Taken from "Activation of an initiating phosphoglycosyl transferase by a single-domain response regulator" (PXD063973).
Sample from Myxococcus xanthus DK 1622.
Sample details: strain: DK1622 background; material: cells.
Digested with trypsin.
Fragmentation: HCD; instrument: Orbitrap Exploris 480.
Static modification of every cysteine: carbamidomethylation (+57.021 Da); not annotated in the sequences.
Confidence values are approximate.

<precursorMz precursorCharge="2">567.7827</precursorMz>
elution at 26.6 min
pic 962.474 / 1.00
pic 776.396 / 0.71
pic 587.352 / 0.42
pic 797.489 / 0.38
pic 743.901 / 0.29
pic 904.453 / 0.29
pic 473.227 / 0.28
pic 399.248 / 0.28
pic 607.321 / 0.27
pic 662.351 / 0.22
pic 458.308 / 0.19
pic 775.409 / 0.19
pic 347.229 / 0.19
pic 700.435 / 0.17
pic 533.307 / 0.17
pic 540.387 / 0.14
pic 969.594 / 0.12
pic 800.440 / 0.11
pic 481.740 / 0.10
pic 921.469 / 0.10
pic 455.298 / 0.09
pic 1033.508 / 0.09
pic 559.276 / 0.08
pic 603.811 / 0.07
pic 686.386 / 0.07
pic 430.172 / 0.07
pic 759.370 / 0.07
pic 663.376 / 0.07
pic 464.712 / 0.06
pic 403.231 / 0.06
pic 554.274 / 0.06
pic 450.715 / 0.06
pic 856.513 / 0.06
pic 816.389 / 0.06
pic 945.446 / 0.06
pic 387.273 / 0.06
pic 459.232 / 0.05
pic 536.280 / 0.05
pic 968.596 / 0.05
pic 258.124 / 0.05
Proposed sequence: TAWNEWSLK
Reliability: 99%
Formula: C53H75N13O15 | Calculated monoisotopic mass: 1133.5506 Da | Precursor error: +0.3 ppm | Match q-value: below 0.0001 | Residues the ladder does not order: S7-K9
Assignments:
int AW 258.124
y3 347.229
int WNE 430.172
y7-17^2 473.227
y7^2 481.740
y4 533.307
y5 662.351
y6-17 759.370
y6 776.396
y7-17 945.446
y7 962.474
y8 1033.508